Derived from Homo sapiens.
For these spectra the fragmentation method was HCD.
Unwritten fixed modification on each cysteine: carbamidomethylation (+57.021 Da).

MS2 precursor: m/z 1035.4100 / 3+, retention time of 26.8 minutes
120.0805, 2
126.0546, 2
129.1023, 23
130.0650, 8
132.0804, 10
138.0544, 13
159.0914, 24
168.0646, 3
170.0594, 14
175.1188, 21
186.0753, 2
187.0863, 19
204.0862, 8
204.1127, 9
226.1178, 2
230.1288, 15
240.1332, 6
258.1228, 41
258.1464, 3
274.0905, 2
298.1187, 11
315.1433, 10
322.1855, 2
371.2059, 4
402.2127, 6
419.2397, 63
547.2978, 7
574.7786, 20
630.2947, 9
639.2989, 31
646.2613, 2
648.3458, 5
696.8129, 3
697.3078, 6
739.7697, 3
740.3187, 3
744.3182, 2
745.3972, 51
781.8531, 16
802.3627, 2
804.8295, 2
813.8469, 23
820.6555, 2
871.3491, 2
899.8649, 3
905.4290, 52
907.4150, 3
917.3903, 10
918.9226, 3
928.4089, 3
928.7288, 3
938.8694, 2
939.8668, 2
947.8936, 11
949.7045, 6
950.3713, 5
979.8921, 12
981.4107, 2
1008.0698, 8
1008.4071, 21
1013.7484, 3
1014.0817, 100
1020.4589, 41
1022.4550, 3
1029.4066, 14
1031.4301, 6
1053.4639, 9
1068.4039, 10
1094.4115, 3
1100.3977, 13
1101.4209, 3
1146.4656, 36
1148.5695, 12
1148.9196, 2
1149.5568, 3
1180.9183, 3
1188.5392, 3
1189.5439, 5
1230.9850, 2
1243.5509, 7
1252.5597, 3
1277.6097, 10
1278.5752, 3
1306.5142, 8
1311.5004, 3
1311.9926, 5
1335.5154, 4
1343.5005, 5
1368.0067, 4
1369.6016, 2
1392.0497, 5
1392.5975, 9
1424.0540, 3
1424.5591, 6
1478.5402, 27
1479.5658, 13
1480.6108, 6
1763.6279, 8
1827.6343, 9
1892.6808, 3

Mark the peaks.
imm F 120.08 | imm W 159.09 | y1 175.12 | QP internal 226.12 | a2 230.13 | EK-H2O internal 240.13 | b2 258.12 | EK internal 258.15 | y2 322.19 | b3 371.21 | y3-NH3 402.21 | y3 419.24 | y4 547.30 | y9(2+) 574.78 | y10-H2O(2+) 630.29 | y10(2+) 639.30 | b5 646.26 | y5 648.35 | y11(2+) 696.81 | b12(2+) 739.77 | y12(2+) 740.32 | y6 745.40 | b6 802.36 | y13-H2O(2+) 804.83 | y13(2+) 813.85 | y14(2+) 871.35 | y15(2+) 899.86 | y7 905.43 | b7 917.39 | y23(3+) 949.70 | y16(2+) 979.89 | parent-CH4SO(3+) 1014.08 | y8 1020.46 | parent-H2O(3+) 1029.41 | b8 1031.43 | y18(2+) 1094.41 | b18(2+) 1100.40 | b9 1146.47 | y9 1148.57 | y10 1277.61 | b10 1306.51 | b22(2+) 1343.50 | b23(2+) 1392.05 | y11 1392.60 | y23(2+) 1424.05 | y23(2+)+i 1424.56 | b12 1478.54 | b15-CH4SO 1763.63 | b15 1827.63 | b16-CH4SO 1892.68

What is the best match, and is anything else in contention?
AWLCDRDNDCGDM[+15.9949]SDEKDCPTQPFR [confident, 99%]